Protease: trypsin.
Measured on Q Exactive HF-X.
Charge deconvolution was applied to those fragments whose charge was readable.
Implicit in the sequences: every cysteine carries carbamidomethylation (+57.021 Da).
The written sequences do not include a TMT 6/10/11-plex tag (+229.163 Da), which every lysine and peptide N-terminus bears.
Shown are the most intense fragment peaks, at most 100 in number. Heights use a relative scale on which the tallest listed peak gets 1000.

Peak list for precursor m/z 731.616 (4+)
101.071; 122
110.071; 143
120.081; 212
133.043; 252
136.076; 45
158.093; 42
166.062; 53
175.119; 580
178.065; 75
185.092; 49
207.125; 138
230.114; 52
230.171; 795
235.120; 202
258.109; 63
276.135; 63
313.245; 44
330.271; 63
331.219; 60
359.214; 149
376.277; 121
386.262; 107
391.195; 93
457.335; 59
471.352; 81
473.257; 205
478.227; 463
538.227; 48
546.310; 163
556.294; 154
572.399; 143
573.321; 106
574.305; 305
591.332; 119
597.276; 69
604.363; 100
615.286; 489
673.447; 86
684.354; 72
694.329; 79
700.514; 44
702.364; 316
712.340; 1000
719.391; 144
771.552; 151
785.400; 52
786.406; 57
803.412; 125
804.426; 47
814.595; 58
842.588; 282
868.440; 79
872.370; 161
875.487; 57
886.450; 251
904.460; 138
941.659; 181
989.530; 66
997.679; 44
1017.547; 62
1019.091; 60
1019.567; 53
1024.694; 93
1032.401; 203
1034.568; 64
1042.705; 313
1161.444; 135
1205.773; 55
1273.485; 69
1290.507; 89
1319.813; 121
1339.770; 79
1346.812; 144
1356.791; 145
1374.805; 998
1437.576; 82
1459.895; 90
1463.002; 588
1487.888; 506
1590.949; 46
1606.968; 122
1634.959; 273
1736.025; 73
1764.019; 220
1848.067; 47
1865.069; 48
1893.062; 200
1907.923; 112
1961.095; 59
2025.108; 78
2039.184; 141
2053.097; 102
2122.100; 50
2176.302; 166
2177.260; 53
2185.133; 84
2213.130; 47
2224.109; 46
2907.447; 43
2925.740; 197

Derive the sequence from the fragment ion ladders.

Converting the precursor at m/z 731.616 (4+) to neutral mass gives 2922.435 Da.

y ladder, starting at 19.018 for water plus a proton, read from the C-terminus:
y1 175.119: +156.101 = R
y3 391.195: +216.076 = possibly D + T, or E + S
y4 478.227: +87.032 = S
y5 615.286: +137.059 = H
y6 712.340: +97.054 = P
y7 872.370: +160.030 = C(+57.02)
y8 1032.401: +160.031 = C(+57.02)
y9 1161.444: +129.043 = E
What remains between the final y ion and the whole peptide (MH+)? 1762.00 = an unassigned stretch

Reading from the N-terminal end, the b series starts at a proton (1.007):
b1 359.214: +358.207 = E with the terminal +229.16
b2 473.257: +114.043 = N
b3 574.305: +101.048 = T
b4 702.364: +128.059 = Q
b5 803.412: +101.048 = T
b6 904.460: +101.048 = T
b7 1017.547: +113.087 = L/I
b8 1374.805: +357.258 = K(+229.16)
b9 1487.888: +113.083 = L/I
b10 1634.959: +147.071 = F

Across the two ladders, b 1634.959 to the complement of y 1161.444: 128.05 = Q

Combined: ENTQTTLKLFQECCPHS(216.076 Da)R. These steps give only the mass of each gap. L stands for leucine or isoleucine, which have the same mass.

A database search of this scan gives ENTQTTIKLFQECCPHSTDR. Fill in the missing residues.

TD weighs 216.075, for the gap of 216.076.
Peptide mass: 2922.437 Da (calculated).

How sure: 99%
Annotation:
m/z 101.07: immonium Q
m/z 110.07: immonium H
m/z 120.08: immonium F
m/z 133.04: immonium C(cam)
m/z 158.09: y1-17
m/z 175.12: y1
m/z 207.13: internal-PH-28
m/z 230.11: internal-TQ
m/z 230.17: whole tag
m/z 235.12: internal-PH
m/z 258.11: internal-QE
m/z 276.14: internal-FQ
m/z 331.22: a1
m/z 359.21: b1
m/z 391.20: y3
m/z 471.35: internal-IK
m/z 473.26: b2
m/z 478.23: y4
m/z 538.23: internal-PHSTD
m/z 546.31: a3
m/z 556.29: b3-18
m/z 572.40: internal-TIK
m/z 574.31: b3
m/z 597.28: y5-18
m/z 615.29: y5
m/z 673.45: internal-TTIK
m/z 684.35: b4-18
m/z 694.33: y6-18
m/z 702.36: b4
m/z 712.34: y6
m/z 785.40: b5-18
m/z 803.41: b5
m/z 872.37: y7
m/z 886.45: b6-18
m/z 904.46: b6
m/z 1017.55: b7
m/z 1032.40: y8
m/z 1161.44: y9
m/z 1346.81: a8
m/z 1356.79: b8-18
m/z 1374.81: b8
m/z 1459.90: a9
m/z 1487.89: b9
m/z 1606.97: a10
m/z 1634.96: b10